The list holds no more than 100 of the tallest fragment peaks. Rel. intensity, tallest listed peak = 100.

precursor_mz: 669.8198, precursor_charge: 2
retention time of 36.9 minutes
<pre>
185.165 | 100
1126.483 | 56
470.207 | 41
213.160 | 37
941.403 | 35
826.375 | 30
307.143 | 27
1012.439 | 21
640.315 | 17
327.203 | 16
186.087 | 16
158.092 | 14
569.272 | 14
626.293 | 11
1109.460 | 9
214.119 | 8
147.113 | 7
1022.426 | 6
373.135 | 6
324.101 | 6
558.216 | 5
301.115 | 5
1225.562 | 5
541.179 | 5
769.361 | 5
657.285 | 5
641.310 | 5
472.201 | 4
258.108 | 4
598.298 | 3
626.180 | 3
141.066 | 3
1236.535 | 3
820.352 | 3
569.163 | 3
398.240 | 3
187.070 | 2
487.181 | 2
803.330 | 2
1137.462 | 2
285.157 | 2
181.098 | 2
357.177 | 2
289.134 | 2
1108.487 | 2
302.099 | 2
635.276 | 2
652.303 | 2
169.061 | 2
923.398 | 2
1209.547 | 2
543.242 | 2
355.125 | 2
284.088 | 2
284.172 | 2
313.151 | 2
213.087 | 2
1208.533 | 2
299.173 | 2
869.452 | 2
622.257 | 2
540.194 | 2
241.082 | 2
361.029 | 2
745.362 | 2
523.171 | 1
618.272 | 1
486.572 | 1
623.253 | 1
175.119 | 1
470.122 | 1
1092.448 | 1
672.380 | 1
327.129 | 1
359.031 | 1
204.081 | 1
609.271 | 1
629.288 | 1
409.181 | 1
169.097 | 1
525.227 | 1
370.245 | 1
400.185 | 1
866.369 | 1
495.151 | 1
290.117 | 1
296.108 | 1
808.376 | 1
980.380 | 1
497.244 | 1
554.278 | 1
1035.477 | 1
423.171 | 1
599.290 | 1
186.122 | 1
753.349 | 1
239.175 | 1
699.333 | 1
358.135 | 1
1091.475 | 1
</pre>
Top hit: LVNADGEAVYC[+57.0215]K
Conf.: almost certain, 99%
Other possibilities: none in contention
Precursor error: -2.6 ppm
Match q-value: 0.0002
Source protein: Catalase (Cat, P24270)
Position in protein: 222-233
Protein's organism: Mus musculus
Order not fixed by the main ion series: none
Peak identities: 147.113 is y1+; 158.092 is int NA-CO; 185.165 is a2+; 186.087 is int NA; 186.122 is int VN-CO; 187.070 is int AD; 213.160 is b2+; 214.119 is int VN; 258.108 is int GEA; 284.088 is int DGE-H2O; 285.157 is int VNA; 289.134 is y2-H2O+; 290.117 is y2-NH3+; 296.108 is int YC[+57.0215]-CO; 301.115 is int NAD; 302.099 is int DGE; 307.143 is y2+; 324.101 is int YC[+57.0215]; 327.203 is b3+; 357.177 is int GEAV; 358.135 is int NADG; 370.245 is a4+; 373.135 is int ADGE; 398.240 is b4+; 400.185 is int VNAD; 423.171 is int VYC[+57.0215]; 470.207 is y3+; 569.272 is y4+; 640.315 is y5+; 699.333 is b7+; 769.361 is y6+; 826.375 is y7+; 923.398 is y8-H2O+; 941.403 is y8+; 1012.439 is y9+; 1109.460 is y10-NH3+; 1126.483 is y10+; 1208.533 is y11-NH3+; 1225.562 is y11+

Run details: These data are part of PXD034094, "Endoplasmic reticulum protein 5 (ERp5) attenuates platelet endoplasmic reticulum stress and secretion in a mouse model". Sample from Mus musculus. Digestion was done with trypsin. MS/MS on Q Exactive HF, fragmentation by HCD.